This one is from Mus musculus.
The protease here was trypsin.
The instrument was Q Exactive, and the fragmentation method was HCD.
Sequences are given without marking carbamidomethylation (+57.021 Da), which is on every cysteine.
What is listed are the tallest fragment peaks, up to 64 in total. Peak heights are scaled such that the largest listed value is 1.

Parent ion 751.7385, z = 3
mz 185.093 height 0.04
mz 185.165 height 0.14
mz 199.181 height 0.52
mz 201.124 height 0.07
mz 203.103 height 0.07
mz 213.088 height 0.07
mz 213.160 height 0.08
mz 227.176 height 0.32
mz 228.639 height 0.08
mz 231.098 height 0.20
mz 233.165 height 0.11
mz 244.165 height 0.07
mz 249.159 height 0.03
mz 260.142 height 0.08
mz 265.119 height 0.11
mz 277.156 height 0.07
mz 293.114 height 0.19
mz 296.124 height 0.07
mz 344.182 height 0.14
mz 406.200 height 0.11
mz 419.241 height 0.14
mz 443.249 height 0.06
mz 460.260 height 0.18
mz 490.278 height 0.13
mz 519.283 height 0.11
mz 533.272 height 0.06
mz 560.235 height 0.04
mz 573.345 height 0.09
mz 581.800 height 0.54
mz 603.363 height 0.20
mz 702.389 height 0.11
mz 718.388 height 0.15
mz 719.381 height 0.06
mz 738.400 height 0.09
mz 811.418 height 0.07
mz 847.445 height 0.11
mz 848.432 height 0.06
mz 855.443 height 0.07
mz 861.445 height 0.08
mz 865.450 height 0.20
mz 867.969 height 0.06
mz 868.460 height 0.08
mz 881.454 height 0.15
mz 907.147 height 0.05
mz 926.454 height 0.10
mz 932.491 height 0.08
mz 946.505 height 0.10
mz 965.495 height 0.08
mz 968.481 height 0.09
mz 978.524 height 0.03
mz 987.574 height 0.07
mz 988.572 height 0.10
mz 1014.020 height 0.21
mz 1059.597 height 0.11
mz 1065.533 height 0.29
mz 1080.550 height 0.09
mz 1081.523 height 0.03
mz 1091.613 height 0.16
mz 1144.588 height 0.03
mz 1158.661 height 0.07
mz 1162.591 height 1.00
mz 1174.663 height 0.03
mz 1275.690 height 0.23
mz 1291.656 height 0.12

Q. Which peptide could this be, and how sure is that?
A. ILYELSMKLPPSYDLAPFR
Reliability: 99%

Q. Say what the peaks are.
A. 419.24 (y3), 490.28 (y4), 603.36 (y5), 718.39 (y6), 881.45 (y7), 968.48 (y8), 1065.53 (y9), 533.27 (y9++), 1162.59 (y10), 581.80 (y10++), 702.39 (y12++), 811.42 (y14++), 867.97 (y15++), 932.49 (y16++), 1014.02 (y17++), 227.18 (b2), 519.28 (b4), 1091.61 (b9), 1144.59 (y10-H2O), 199.18 (a2), 185.09 (int. PS), 201.12 (int. LS), 249.16 (int. LY-CO), 260.14 (int. MK), 265.12 (int. YE-CO), 277.16 (int. LY), 293.11 (int. YE), 406.20 (int. LYE), 460.26 (int. LSMK), 560.24 (int. PPSYD)

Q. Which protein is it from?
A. Peroxisomal sarcosine oxidase (Pipox, Q9D826), residues 360 to 378.

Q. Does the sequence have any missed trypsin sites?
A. The number of missed sites is 1: after K8.

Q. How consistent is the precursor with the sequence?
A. The calculated m/z is 751.7378, so the error is +1.0 ppm.

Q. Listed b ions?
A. b2, b4 and b9.